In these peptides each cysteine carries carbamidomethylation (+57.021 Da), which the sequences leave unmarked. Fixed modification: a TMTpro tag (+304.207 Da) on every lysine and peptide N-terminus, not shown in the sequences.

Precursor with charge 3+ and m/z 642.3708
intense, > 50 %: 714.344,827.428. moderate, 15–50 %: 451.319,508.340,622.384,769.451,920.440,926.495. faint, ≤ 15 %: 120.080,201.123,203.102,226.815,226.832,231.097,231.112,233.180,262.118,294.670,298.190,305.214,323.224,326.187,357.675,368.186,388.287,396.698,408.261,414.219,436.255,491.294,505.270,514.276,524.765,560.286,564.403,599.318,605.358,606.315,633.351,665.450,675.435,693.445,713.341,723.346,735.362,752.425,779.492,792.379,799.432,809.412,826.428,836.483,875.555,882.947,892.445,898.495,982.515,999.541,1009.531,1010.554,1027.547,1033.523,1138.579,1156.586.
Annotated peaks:
y_1 +K: 451.319
y_2 +L: 564.403
y_3 +T: 665.450
y_4 +N: 779.492
b_1 +W: 491.294
b_2 +D: 606.315
b_3 +E: 735.362
b_4 +G: 792.379
b_5 +Q: 920.440
b_6 +L: 1033.523
y_5-NH3: 875.555
a_5: 892.445
intact tag: 305.214
Likeliest peptide: WDEGQLLNTLK
Match probability: 0.99
Molecular formula: C75[13C]14H143N17[15N]4O25
Matched intensity: 21%
Measured neutral mass: 1924.091 Da
Residues the ladder does not order: none
Probably co-isolated: MYDIVTEFNGK (3+, m/z 642.35): y_2 508.340, b_2 599.318, y_3 622.384, b_3 714.344, y_4 769.451, b_4 827.428, y_5 898.495, b_5 926.495, y_6 999.541, b_6 1027.547, b_7 1156.586

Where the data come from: Protease: trypsin. Instrument used: Orbitrap Fusion Lumos.